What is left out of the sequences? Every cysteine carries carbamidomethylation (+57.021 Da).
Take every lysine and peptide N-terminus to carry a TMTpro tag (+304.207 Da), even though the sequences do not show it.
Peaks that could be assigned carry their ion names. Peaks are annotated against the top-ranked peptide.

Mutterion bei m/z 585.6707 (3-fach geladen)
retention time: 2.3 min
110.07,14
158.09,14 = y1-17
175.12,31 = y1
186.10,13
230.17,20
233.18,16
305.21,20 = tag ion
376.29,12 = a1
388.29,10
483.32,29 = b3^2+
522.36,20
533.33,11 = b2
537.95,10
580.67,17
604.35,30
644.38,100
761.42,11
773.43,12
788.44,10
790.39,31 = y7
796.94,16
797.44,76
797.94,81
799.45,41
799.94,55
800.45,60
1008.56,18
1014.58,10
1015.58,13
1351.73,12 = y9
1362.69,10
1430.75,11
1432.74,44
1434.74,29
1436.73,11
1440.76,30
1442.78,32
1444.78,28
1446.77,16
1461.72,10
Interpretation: VEKPTMQASR, probability 0.90
Modifications: only the fixed ones | Error: -5.9 ppm | Bonds covered: 4 of 9 | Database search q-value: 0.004 | Protein match: Ras-related protein Rab-31 (RAB31, Q13636) | Organism: Homo sapiens

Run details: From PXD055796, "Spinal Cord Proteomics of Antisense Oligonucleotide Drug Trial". Sample: Homo sapiens. Sample details: run type: fraction series; material: spinal cord tissue; extract: high-pH reversed-phase peptide fraction; fraction: 05. Proteins were proteolysed with trypsin. Data were collected with HCD fragmentation on Orbitrap Astral.